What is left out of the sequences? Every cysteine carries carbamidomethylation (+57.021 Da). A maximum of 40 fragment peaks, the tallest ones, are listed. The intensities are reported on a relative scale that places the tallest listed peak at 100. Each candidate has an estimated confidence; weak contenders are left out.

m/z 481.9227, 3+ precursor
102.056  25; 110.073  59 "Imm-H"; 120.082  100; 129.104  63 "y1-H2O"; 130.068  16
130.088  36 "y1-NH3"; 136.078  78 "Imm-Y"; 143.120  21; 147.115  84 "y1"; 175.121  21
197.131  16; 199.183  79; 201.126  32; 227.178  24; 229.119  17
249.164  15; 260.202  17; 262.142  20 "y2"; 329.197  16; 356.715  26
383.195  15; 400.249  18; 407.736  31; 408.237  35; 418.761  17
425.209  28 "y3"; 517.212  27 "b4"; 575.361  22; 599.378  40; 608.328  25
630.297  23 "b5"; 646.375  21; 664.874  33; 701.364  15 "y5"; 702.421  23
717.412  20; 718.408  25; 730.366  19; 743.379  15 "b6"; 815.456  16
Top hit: DTHYLLYIYDK
Chance of being right: 90%
PTMs: none
Formula: C69H98N14O20
Monoisotopic mass: 1442.7082 Da
Precursor mass error: +26.3 ppm
Intensity explained: 36%
Bond coverage: 6 of 10
From protein: Exosome complex component 10 (EXOSC10, Q01780)
Location: 440-450
Termini: one end was not made by the enzyme
Order not shown by the fragments: D1-Y4, Y7-I8

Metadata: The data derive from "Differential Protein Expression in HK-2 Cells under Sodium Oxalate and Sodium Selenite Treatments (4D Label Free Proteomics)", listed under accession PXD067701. Sampled organism(s): Homo sapiens. Conditions of this sample: strain: HK-2; material: cells; treatment: sodium oxalate. Peptides were produced with trypsin as the protease. Instrument: Q Exactive, HCD.